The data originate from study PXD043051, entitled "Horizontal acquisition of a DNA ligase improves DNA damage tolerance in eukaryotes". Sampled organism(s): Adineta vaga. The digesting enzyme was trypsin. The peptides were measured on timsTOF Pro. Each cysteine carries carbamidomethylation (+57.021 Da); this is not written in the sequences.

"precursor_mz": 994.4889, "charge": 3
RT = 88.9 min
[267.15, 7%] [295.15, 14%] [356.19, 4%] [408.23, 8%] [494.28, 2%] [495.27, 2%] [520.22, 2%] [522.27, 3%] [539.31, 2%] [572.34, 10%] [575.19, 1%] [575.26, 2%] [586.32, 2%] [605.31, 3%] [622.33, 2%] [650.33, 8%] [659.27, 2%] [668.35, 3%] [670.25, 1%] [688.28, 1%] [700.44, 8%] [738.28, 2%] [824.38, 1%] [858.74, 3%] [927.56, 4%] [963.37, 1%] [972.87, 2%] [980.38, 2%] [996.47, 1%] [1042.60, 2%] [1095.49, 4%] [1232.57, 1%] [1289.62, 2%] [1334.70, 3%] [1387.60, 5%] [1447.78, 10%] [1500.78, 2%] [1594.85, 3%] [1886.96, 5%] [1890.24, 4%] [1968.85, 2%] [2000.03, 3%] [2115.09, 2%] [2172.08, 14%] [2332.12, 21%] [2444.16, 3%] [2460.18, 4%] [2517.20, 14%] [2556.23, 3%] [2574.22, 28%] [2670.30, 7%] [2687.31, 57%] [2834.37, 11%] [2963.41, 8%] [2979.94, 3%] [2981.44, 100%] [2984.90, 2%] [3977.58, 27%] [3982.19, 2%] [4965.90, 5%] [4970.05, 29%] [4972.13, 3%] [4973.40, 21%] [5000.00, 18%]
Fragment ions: 572.34 -> y5+; 700.44 -> y6+; 927.56 -> y8+; 1042.60 -> y9+; 586.32 -> y10++; 1334.70 -> y11+; 1447.78 -> y12+; 1594.85 -> y13+; 1886.96 -> y15+; 2000.03 -> y16+; 2115.09 -> y17+; 2172.08 -> y18+; 2332.12 -> y19+; 2460.18 -> y20+; 2517.20 -> y21+; 2574.22 -> y22+; 858.74 -> y22+++; 2687.31 -> y23+; 2834.37 -> y24+; 295.15 -> b2+; 408.23 -> b3+; 522.27 -> b5+; 650.33 -> b6+; 1095.49 -> b10+; 1387.60 -> b12+; 2556.23 -> y22-H2O+; 2670.30 -> y23-NH3+; 267.15 -> a2+; 494.28 -> a5+; 622.33 -> a6+; 2981.44 -> p+; 356.19 -> internal LGGQ
Leading candidate: FFLGGQCGDIYEFLYEDNIKPTLNK, secure
PTMs: only the fixed ones
Theoretical neutral mass: 2980.4317 Da
Bond coverage: 18 of 24
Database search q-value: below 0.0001
Neutral mass: 2980.445 Da
Residues the ladder does not order: Y11-E12, N18-I19, P21-K25